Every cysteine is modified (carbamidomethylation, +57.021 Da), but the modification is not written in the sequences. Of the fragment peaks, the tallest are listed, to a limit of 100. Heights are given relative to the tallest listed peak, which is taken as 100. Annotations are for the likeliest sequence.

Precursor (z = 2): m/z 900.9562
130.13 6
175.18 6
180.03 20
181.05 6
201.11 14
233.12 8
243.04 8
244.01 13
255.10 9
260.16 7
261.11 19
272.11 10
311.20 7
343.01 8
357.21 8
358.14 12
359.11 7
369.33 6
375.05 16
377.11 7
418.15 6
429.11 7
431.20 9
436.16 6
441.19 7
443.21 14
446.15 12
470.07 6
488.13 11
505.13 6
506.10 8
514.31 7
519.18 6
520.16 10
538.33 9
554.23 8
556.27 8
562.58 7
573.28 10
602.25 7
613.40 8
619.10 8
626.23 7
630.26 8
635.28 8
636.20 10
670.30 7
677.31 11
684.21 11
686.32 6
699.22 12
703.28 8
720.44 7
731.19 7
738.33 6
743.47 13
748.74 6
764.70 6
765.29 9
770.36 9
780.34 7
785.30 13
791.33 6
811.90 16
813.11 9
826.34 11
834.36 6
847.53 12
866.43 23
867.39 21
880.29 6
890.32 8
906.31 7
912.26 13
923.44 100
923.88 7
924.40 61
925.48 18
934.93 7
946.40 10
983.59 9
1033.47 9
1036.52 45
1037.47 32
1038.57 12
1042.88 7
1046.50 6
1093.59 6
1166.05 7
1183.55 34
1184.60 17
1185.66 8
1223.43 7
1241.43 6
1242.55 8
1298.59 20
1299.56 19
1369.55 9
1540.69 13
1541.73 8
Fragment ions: y1 175.18, y2 272.11, y4 443.21, y5 556.27, y6 670.30, y8 866.43, y9 923.44, y10 1036.52, y11 1183.55, y12 1298.59, y14 1540.69, b2 261.11, b3 375.05, b6 765.29, y2-NH3 255.10, y5-H2O 538.33, b2-H2O 243.04, b3-H2O 357.21, b3-NH3 358.14, a2 233.12, y10 isotope 1037.47, y11 isotope 1184.60, y12 isotope 1299.56, y14 isotope 1541.73
Leading candidate: LM[+15.9949]NQDFIGPVNLGNPR
Match confidence: 99%
Runners-up: none
Formula: C78H125N23O24S; Theoretical neutral mass: 1799.8989 Da; Explained intensity: 39%; Bonds covered: 12 of 15; Protein match: UDP-glucuronate decarboxylase (Tery_2478, Q111Y7); Location: 990-1005; Species: Trichodesmium erythraeum; Observed mass: 1799.898 Da; Residues whose order the peaks leave open: L1-M2, P9-V10, G13-N14

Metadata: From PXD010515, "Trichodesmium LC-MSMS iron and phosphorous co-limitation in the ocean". Sample species: Trichodesmium erythraeum IMS101. Trichodesmium erythraeum IMS101 was grown under replete, iron-limited, phosphorus-limited and Fe/P co-limited conditions. Cell lines had been selected under 380 or 750 ppm CO2 for about 7 years. The study compares label-free proteomes across nutrient and CO2 treatments with three biological replicates each. Recorded for this sample: strain: IMS101. The protein sample was treated with trypsin for digestion. For these measurements the instrument was Orbitrap Fusion. Low-resolution MS/MS; allow 0.5 m/z on fragment masses.